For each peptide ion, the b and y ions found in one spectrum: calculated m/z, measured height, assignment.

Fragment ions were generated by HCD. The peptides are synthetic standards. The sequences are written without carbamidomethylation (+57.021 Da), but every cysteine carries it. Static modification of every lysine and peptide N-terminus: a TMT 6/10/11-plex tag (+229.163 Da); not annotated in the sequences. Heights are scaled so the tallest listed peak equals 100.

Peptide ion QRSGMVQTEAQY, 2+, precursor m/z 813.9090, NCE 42
    182.081 = 25 [y1]
    310.140 = 5 [y2]
    358.229 = 15 [b1]
    444.750 = 25 [b6++]
    508.779 = 100 [b7++]
    514.330 = 12 [b2]
    559.303 = 50 [b8++]
    623.824 = 85 [b9++]
    658.383 = 7 [b4]
    659.343 = 21 [b10++]
    723.372 = 5 [b11++]
    789.424 = 35 [b5]
    888.492 = 42 [b6]
    1016.551 = 24 [b7]
    1117.599 = 10 [b8]
    1246.641 = 38 [b9]
    1317.678 = 7 [b10]

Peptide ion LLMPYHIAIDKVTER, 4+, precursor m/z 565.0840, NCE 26
    431.271 = 10 [y5++]
    470.947 = 50 [y10+++]
    492.781 = 70 [b6++]
    545.327 = 20 [y7++]
    549.323 = 20 [b7++]
    580.845 = 100 [y8++]
    587.379 = 20 [b3]
    637.388 = 70 [y9++]
    705.917 = 20 [y10++]
    847.495 = 20 [b5]

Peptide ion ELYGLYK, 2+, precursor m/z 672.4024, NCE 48
    359.213 = 100 [b1]
    376.276 = 28 [y1]
    472.297 = 38 [b2]
    539.339 = 19 [y2]
    635.360 = 18 [b3]
    652.423 = 4 [y3]
    692.382 = 32 [b4]
    709.445 = 9 [y4]
    805.466 = 6 [b5]
    872.508 = 5 [y5]
    985.592 = 3 [y6]

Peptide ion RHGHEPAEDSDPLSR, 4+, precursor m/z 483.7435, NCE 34
    175.119 = 10 [y1]
    236.648 = 99 [y4++]
    262.151 = 23 [y2]
    282.823 = 8 [b5+++]
    294.161 = 4 [y5++]
    315.173 = 54 [b6+++]
    338.853 = 15 [b7+++]
    359.209 = 22 [b4++]
    375.235 = 32 [y3]
    381.867 = 15 [b8+++]
    386.271 = 3 [b1]
    420.209 = 29 [b9+++]
    423.730 = 61 [b5++]
    449.220 = 5 [b10+++]
    472.288 = 100 [y4]
    487.562 = 3 [b11+++]
    507.775 = 37 [b7++]
    572.296 = 23 [b8++]
    587.315 = 5 [y5]
    629.810 = 28 [b9++]
    673.326 = 4 [b10++]
    674.347 = 5 [y6]
    730.839 = 18 [b11++]
    789.374 = 3 [y7]
    846.453 = 2 [b5]